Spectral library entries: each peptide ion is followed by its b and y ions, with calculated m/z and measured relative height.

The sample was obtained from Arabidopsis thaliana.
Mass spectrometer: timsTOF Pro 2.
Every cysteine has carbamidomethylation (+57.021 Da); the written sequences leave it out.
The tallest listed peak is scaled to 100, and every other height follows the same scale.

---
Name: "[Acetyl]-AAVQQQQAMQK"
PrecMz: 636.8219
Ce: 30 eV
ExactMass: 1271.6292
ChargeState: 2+
mz_array: [284.160, 406.212, 477.249, 540.278, 733.366, 861.425, 867.432, 989.483]
intensity_array: [83, 82, 88, 100, 20, 29, 83, 96]
ion: ["b3", "y3", "y4", "b5", "y6", "y7", "b8", "y8"]

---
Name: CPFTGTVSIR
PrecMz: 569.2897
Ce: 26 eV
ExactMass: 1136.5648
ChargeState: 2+
mz_array: [405.159, 474.303, 506.207, 575.351, 632.373, 664.276, 733.420, 763.344, 880.489]
intensity_array: [40, 12, 51, 68, 38, 6, 100, 59, 53]
ion: ["b3", "y4", "b4", "y5", "y6", "b6", "y7", "b7", "y8"]

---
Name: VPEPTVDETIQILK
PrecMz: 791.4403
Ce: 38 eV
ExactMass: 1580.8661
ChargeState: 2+
mz_array: [326.171, 501.340, 844.514, 959.541, 968.457, 1081.541, 1209.600, 1256.710, 1322.684, 1385.752]
intensity_array: [53, 62, 79, 100, 54, 35, 96, 56, 20, 40]
ion: ["b3", "y4", "y7", "y8", "b9", "b10", "b11", "y11", "b12", "y12"]

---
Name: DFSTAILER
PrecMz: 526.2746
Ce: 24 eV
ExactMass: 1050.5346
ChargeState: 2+
mz_array: [350.135, 417.246, 530.330, 601.367, 635.304, 702.414, 789.446]
intensity_array: [54, 57, 53, 50, 40, 100, 89]
ion: ["b3", "y3", "y4", "y5", "b6", "y6", "y7"]

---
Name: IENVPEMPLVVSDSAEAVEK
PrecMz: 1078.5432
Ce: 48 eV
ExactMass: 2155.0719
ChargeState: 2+
mz_array: [357.177, 375.224, 456.245, 553.298, 813.381, 848.400, 935.432, 1034.500, 1122.586, 1221.655, 1343.705]
intensity_array: [100, 50, 68, 35, 57, 10, 54, 19, 24, 19, 35]
ion: ["b3", "y3", "b4", "b5", "b7", "y8", "y9", "y10", "b10", "b11", "y13"]

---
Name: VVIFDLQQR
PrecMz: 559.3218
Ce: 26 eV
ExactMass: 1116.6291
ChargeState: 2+
mz_array: [544.320, 659.347, 687.408, 806.416, 919.500]
intensity_array: [65, 85, 100, 50, 44]
ion: ["y4", "y5", "b6", "y6", "y7"]

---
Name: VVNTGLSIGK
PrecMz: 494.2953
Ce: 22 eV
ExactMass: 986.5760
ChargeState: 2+
mz_array: [317.218, 517.334, 574.356, 675.404, 789.446, 888.515]
intensity_array: [6, 32, 18, 19, 100, 41]
ion: ["y3", "y5", "y6", "y7", "y8", "y9"]

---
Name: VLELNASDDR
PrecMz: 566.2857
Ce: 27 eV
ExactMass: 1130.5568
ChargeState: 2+
mz_array: [290.146, 342.202, 405.173, 492.205, 563.242, 640.366, 677.285, 790.369, 919.412, 1032.496]
intensity_array: [89, 55, 31, 85, 70, 16, 100, 42, 92, 53]
ion: ["y2", "b3", "y3", "y4", "y5", "b6", "y6", "y7", "y8", "y9"]

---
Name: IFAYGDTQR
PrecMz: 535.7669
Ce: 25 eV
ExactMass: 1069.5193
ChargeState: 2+
mz_array: [261.160, 303.178, 332.197, 404.225, 519.252, 576.274, 739.337, 810.374, 957.442]
intensity_array: [36, 30, 39, 26, 21, 44, 46, 100, 32]
ion: ["b2", "y2", "b3", "y3", "y4", "y5", "y6", "y7", "y8"]

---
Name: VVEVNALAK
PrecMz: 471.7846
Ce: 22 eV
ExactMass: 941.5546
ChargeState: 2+
mz_array: [331.234, 516.314, 615.382, 744.425, 843.493]
intensity_array: [93, 79, 83, 100, 69]
ion: ["y3", "y5", "y6", "y7", "y8"]

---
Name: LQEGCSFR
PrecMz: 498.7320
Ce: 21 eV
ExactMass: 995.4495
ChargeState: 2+
mz_array: [242.150, 322.187, 409.219, 569.250, 626.271, 755.314, 822.345, 883.373]
intensity_array: [34, 100, 64, 56, 86, 56, 33, 43]
ion: ["b2", "y2", "y3", "y4", "y5", "y6", "b7", "y7"]